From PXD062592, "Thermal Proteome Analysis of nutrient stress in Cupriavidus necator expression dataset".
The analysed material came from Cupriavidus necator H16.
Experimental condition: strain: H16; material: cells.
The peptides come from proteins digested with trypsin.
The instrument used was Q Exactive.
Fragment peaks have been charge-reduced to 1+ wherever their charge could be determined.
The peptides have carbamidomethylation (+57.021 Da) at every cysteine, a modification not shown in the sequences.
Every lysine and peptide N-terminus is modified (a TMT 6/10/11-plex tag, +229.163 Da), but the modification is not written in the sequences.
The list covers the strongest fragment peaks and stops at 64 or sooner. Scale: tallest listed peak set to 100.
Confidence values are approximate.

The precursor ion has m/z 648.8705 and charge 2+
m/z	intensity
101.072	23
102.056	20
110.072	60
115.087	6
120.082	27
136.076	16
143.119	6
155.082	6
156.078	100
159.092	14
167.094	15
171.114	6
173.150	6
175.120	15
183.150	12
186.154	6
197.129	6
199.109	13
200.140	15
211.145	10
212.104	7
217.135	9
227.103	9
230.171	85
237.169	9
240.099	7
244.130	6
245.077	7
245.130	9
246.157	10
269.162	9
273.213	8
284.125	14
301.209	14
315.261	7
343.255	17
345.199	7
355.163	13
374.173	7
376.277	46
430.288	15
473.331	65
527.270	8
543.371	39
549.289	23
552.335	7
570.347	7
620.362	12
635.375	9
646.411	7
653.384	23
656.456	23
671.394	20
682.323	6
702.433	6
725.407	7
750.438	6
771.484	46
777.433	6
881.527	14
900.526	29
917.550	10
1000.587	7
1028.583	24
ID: LSLIDEQLH - fair; or LSLLDEQLH - speculative
I/L variants: identical fragment masses.
Precursor neutral mass: 1295.726 Da
Interpreted peaks (top candidate):
156.08,y1
230.17,tag ion
110.07,immonium H
771.48,b5
543.37,b3
900.53,b6
1028.58,b7
656.46,b4
101.07,immonium Q
102.06,immonium E
343.26,b1
430.29,b2
269.16,y2
315.26,a1
1000.59,a7